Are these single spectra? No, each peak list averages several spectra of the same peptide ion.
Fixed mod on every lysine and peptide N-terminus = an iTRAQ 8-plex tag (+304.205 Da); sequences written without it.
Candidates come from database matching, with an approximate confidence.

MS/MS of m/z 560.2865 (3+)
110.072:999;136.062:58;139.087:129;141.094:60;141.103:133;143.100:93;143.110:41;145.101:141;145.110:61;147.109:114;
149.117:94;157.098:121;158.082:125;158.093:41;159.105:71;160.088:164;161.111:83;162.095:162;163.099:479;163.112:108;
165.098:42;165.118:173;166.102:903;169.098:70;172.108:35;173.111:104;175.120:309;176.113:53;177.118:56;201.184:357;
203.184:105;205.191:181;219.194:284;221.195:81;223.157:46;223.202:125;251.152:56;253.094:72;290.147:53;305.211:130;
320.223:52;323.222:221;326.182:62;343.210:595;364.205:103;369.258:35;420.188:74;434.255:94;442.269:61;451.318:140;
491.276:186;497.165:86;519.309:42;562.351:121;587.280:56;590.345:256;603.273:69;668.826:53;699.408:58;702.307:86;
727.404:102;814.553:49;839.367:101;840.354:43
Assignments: y1 175.120, y3 343.210, y3^2 172.108, y5 587.280, y6 702.307, y7 839.367, y7^2 420.188, b1 434.255, b2 491.276, b3 590.345, b4 727.404, b4^2 364.205, b9^2 668.826, y1-17 158.093, y3-17 326.182, a3 562.351, a4 699.408, HDED internal 497.165, imm. H 110.072, tag ion 305.211
Possible identities:
- EGVHLHDEDPAR (confidence 99%)
Modified residues: only the fixed ones
Calculated monoisotopic mass: 1677.8378 Da
Explained intensity: 38%
Protein's organism: Escherichia coli
Order not shown by the fragments: E8-D9, P10-A11

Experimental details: This one is from Escherichia coli. Fragmentation was carried out by HCD.